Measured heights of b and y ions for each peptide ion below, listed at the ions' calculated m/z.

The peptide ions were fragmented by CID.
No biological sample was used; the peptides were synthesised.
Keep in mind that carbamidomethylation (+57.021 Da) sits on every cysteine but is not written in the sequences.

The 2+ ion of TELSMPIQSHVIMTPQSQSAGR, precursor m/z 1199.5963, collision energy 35
390.210 4 y4
431.214 2 b4
518.268 2 y5
562.254 2 b5
605.300 3 y6
668.850 2 b12^2
706.359 2 y13^2
734.370 2 b13^2
749.875 1 y14^2
772.391 2 b7
813.904 4 y15^2
830.411 96 y8
870.446 1 y16^2
918.973 71 y17^2
931.459 64 y9
940.966 2 b17^2
984.493 18 y18^2
987.482 3 b9
1028.009 14 y19^2
1062.500 79 y10
1084.551 23 y20^2
1124.541 23 b10
1175.584 100 y11
1223.609 45 b11
1274.652 40 y12
1336.693 44 b12
1411.711 33 y13
1467.733 43 b13
1498.743 35 y14
1568.781 25 b14
1626.802 24 y15
1665.834 2 b15
1739.886 4 y16
1793.892 4 b16
1836.938 42 y17
1880.924 2 b17

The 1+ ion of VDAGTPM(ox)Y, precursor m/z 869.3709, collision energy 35
329.117 3 y2
426.169 100 y3
527.217 3 y4
655.276 6 y6
688.297 8 b7

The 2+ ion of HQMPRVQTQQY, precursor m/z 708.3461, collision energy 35
266.125 21 b2
310.140 8 y2
397.165 13 b3
438.198 2 y3
439.227 1 b7^2
489.751 2 b8^2
494.218 2 b4
510.267 6 y8^2
539.246 6 y4
553.780 19 b9^2
617.809 100 b10^2
639.817 17 y10^2
650.319 13 b5
667.305 5 y5
749.388 6 b6
766.373 2 y6
877.446 22 b7
922.474 3 y7
978.494 5 b8
1019.527 70 y8
1106.552 23 b9
1150.567 82 y9
1278.626 17 y10

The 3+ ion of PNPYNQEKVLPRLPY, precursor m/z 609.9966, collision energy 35
212.103 5 b2
279.134 2 y2
592.309 3 b10^2
645.372 11 y5
678.885 1 y11^2
758.456 3 y6
760.417 3 y12^2
775.428 3 b13^2
808.943 100 y13^2
823.954 21 b14^2
857.524 3 y7
865.965 6 y14^2

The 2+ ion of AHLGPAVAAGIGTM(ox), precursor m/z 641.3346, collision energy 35
209.103 7 b2
322.187 11 b3
324.122 1 y3
359.206 2 b8^2
379.209 8 b4
394.724 7 b9^2
423.235 6 b10^2
437.206 8 y4
476.262 33 b5
479.777 3 b11^2
494.228 56 y5
508.288 7 b12^2
547.299 36 b6
558.812 13 b13^2
565.265 61 y6
636.302 2 y7
646.367 25 b7
717.404 68 b8
735.371 15 y8
788.441 100 b9
806.408 3 y9
845.463 25 b10
903.460 18 y10
958.547 2 b11
960.482 11 y11
1073.566 7 y12

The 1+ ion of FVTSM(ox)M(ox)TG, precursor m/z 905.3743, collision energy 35
324.122 7 y3
435.224 4 b4
471.158 27 y4
558.190 31 y5
582.259 24 b5
659.237 100 y6
729.295 30 b6
758.306 3 y7
830.342 35 b7

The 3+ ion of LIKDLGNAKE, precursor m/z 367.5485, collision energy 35
148.060 4 y1
227.175 12 b2
231.121 2 y4^2
259.632 2 y5^2
276.155 2 y2
292.194 1 b5^2
316.174 2 y6^2
320.705 5 b6^2
347.193 10 y3
355.270 6 b3
377.727 1 b7^2
413.245 1 b8^2
437.735 100 y8^2
461.235 8 y4
470.297 2 b4
477.293 4 b9^2
494.277 58 y9^2
518.257 4 y5
583.381 2 b5
640.403 2 b6
746.368 3 y7

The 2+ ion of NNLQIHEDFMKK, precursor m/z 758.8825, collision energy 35
229.093 8 b2
275.208 9 y2
342.177 100 b3
360.693 5 b6^2
399.197 6 y6^2
406.248 6 y3
425.214 4 b7^2
470.236 18 b4
482.728 1 b8^2
524.268 5 y8^2
553.317 44 y4
556.262 6 b9^2
583.320 15 b5
588.298 4 y9^2
621.782 8 b10^2
644.840 25 y10^2
668.344 31 y5
685.830 31 b11^2
701.861 29 y11^2
720.379 11 b6
797.386 12 y6
849.421 18 b7
934.445 76 y7
964.448 43 b8
1047.529 56 y8
1111.517 15 b9
1175.588 26 y9
1242.557 64 b10
1288.672 6 y10
1370.652 22 b11
1402.715 1 y11

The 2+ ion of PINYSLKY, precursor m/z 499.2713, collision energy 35
182.081 21 y1
211.144 22 b2
310.176 15 y2
325.187 19 b3
394.203 3 y6^2
408.734 11 b7^2
423.260 4 y3
450.745 1 y7^2
488.250 10 b4
510.292 11 y4
575.282 6 b5
673.356 17 y5
688.366 23 b6
787.398 100 y6
816.461 25 b7
900.483 12 y7

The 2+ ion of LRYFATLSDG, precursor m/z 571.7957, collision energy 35
191.066 14 y2
270.192 8 b2
278.098 30 y3
326.184 16 b5^2
391.182 22 y4
433.256 43 b3
476.766 57 b8^2
492.230 27 y5
515.254 14 y9^2
534.280 86 b9^2
563.267 22 y6
580.324 16 b4
651.361 41 b5
710.336 5 y7
752.409 57 b6
865.493 100 b7
873.399 8 y8
952.525 59 b8

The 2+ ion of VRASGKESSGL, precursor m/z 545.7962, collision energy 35
189.123 15 y2
256.177 13 b2
276.155 13 y3
300.185 6 b6^2
310.666 4 y6^2
327.214 15 b3
363.187 19 y4
364.706 29 b7^2
408.222 46 b8^2
414.246 25 b4
418.211 6 y9^2
451.738 21 b9^2
471.267 60 b5
480.249 25 b10^2
492.230 10 y5
496.262 19 y10^2
599.362 100 b6
620.325 10 y6
677.346 10 y7
728.405 100 b7
764.378 12 y8
815.437 35 b8
835.416 35 y9
902.469 6 b9
959.490 2 b10

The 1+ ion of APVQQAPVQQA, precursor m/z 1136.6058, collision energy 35
346.172 1 y3
396.224 4 b4
524.283 25 b5
542.293 77 y5
595.320 83 b6
613.330 41 y6
741.389 6 y7
791.441 51 b8
869.448 16 y8
919.500 67 b9
968.516 5 y9
1047.558 100 b10
1065.569 12 y10

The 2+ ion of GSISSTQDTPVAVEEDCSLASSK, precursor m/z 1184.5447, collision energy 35
392.214 4 y4
505.298 3 y5
533.257 3 b6
592.330 5 y6
661.315 2 b7
697.827 3 y13^2
746.353 3 y14^2
752.361 7 y7
776.342 7 b8
867.388 17 y8
877.390 15 b9
968.944 4 y18^2
974.443 2 b10
996.430 20 y9
1012.460 4 y19^2
1055.976 29 y20^2
1073.511 14 b11
1112.518 7 y21^2
1125.473 72 y10
1144.548 21 b12
1156.034 8 y22^2
1224.541 31 y11
1243.616 16 b13
1295.578 53 y12
1372.659 4 b14
1394.647 4 y13
1491.700 100 y14
1501.702 7 b15
1592.747 33 y15
1616.729 4 b16
1707.774 14 y16
1776.759 2 b17
1835.833 7 y17
1863.791 2 b18
1936.880 3 y18
1976.875 4 b19

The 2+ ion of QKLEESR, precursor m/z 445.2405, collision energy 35
175.119 11 y1
262.151 89 y2
358.185 11 b6^2
370.245 11 b3
381.211 11 y6^2
391.194 44 y3
520.236 44 y4
628.330 44 b5
633.320 100 y5